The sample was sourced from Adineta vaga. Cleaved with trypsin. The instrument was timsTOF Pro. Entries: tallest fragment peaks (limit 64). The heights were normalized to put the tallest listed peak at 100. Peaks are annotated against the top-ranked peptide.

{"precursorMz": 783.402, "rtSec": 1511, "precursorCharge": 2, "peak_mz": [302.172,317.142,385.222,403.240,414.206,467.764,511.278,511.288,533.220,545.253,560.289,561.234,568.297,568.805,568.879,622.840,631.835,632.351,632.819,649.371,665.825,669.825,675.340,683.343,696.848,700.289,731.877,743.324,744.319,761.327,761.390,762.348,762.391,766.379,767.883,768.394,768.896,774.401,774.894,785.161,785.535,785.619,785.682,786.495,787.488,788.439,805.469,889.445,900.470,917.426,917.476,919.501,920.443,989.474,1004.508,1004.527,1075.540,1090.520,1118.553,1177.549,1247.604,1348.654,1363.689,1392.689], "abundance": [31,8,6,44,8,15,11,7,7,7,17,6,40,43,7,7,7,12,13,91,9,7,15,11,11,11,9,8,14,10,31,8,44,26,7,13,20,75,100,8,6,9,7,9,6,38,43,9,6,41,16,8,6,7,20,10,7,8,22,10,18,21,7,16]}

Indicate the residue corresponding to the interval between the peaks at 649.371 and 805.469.
Observed 156.098, residue mass 156.101, matched to arginine (R).

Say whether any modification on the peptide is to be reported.
The answer is no.

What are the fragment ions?
b3 (302.172), y6^2 (403.240), y7^2 (467.764), y8^2 (511.278), b5 (545.253), y9^2 (568.297), y5-NH3 (632.351), y10^2 (632.819), y5 (649.371), y11^2 (683.343), b7-H2O (743.324), b7-NH3 (744.319), b7 (761.327), p-H2O^2 (774.401), p-NH3^2 (774.894), y6-NH3 (788.439), y6 (805.469), a8 (889.445), b8 (917.426), y7-NH3 (917.476), y8-NH3 (1004.508), y9-NH3 (1118.553), b10 (1177.549), y10-NH3 (1247.604), y11-NH3 (1348.654)

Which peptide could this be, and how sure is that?
SLTENSERPYITR - 99%

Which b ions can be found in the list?
b3, b5, b7, b8 and b10.

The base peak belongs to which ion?
The peak at m/z 774.894 belongs to p-NH3^2, i.e. the whole peptide after loss of ammonia.

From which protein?
EF-hand domain-containing protein (XAT740_LOCUS51718, A0A816D5U0, Adineta ricciae), residues 943 to 955 (shared; other genes: 6).

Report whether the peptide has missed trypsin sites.
It has none.